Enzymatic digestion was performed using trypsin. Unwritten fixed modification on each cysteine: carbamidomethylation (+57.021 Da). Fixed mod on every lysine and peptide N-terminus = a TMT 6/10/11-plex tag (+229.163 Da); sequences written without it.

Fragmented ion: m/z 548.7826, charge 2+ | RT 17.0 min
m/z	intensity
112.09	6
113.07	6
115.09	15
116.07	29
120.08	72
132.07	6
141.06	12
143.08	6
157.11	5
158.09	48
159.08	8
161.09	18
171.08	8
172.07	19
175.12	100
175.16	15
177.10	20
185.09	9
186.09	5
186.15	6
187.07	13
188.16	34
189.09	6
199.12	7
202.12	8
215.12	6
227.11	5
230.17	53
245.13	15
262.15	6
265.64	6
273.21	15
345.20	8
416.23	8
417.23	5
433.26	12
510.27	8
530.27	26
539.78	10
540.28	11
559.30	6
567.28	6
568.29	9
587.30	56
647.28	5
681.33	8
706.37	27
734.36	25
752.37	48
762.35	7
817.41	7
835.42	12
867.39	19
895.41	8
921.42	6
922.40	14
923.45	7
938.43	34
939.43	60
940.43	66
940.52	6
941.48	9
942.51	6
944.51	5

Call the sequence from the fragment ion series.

For the precursor at m/z 548.7826 in charge state 2+, the neutral mass is 1095.551 Da.

Start at 19.018 (water plus a proton) and follow the y series from the C-terminus:
y1 175.12: +156.10 = R
y2 262.15: +87.03 = S
y4 510.27: +248.12 = possibly F + T
y5 567.28: +57.01 = G
y6 681.33: +114.05 = N
y7 752.37: +71.04 = A
Between the last y ion and the whole peptide (MH+): 344.19 = D with the terminal +229.16

b series, read from the N-terminus, beginning at a proton (1.007):
b1 345.20: +344.19 = D with the terminal +229.16
b2 416.23: +71.03 = A
b3 530.27: +114.04 = N
b4 587.30: +57.03 = G
b5 734.36: +147.06 = F
b6 835.42: +101.06 = T
MH+ - H2O - last b ion: 243.13 = possibly R + S

We match the spectrum to DANGFTSR, calculated mass 1095.551 Da.

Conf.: very high, 99%
Peaks accounted for: 175.12 is y1, 262.15 is y2, 510.27 is y4, 567.28 is y5, 681.33 is y6, 752.37 is y7, 345.20 is b1, 416.23 is b2, 530.27 is b3, 587.30 is b4, 734.36 is b5, 835.42 is b6, 157.11 is y1-H2O, 158.09 is y1-NH3, 245.13 is y2-NH3, 817.41 is b6-H2O, 559.30 is a4, 706.37 is a5, 539.78 is prec-H2O++, 540.28 is prec-NH3++, 161.09 is internal TS-CO, 171.08 is internal TS-H2O, 172.07 is internal NG, 186.09 is internal AN, 189.09 is internal TS, 112.09 is imm(R-NH3), 120.08 is imm(F), 230.17 is intact tag